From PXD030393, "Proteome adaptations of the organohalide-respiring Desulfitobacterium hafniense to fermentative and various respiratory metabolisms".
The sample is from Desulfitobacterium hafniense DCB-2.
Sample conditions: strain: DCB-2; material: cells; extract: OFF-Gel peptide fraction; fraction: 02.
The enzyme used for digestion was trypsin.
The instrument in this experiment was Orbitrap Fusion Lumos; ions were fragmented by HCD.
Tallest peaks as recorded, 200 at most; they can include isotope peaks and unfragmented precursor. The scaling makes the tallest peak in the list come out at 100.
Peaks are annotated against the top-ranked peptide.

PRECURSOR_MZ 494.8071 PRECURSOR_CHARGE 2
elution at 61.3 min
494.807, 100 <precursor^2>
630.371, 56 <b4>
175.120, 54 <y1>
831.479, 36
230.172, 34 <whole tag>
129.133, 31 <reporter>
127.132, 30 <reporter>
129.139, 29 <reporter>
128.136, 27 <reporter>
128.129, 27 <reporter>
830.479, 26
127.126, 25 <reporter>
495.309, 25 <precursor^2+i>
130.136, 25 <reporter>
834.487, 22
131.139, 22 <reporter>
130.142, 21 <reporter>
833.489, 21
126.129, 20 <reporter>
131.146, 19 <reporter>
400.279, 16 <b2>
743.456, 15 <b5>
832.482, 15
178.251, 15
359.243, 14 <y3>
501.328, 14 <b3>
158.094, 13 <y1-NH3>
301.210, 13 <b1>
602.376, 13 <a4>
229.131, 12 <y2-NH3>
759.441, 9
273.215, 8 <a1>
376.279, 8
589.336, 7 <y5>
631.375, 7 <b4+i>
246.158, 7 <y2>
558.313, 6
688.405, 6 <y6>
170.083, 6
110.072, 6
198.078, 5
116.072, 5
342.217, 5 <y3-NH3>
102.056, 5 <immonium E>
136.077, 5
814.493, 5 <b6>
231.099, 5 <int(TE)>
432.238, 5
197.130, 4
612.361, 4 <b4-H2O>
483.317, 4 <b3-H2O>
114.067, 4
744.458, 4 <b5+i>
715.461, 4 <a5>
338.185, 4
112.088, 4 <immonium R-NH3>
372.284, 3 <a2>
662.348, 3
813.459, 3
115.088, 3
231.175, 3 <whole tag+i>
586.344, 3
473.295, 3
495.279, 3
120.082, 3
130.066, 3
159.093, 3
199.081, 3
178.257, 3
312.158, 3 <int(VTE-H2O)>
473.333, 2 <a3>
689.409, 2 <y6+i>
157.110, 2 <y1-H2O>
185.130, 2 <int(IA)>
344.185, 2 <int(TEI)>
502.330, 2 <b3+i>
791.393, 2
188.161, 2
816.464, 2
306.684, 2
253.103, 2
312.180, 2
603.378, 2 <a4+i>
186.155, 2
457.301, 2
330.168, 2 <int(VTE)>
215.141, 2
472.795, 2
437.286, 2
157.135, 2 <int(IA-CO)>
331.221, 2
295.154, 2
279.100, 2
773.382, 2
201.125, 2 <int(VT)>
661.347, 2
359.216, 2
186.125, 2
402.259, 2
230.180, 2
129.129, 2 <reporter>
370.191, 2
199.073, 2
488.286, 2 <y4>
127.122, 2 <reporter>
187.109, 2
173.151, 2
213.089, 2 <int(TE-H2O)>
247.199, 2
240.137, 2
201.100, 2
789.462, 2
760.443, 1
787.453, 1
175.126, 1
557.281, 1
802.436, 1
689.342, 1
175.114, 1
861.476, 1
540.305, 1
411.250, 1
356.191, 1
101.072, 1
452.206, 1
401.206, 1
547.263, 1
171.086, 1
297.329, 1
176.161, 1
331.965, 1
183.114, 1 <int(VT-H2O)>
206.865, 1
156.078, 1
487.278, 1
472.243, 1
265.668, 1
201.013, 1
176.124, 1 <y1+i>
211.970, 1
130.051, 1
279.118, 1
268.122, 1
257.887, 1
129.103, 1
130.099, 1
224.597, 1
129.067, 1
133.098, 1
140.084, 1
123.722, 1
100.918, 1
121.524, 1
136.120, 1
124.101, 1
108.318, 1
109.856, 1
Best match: [+229.1629]-AVTEIAR
Certainty: 0.99
Modified residues: a TMT 6/10/11-plex tag on the N-terminus; Chemical formula: C40[13C]4H78N11[15N]O13; Monoisotopic mass: 987.5916 Da; Error: +8.1 ppm; Intensity explained: 70%; Bonds covered: 6 of 6; Organism: Desulfitobacterium hafniense; Neutral mass: 987.600 Da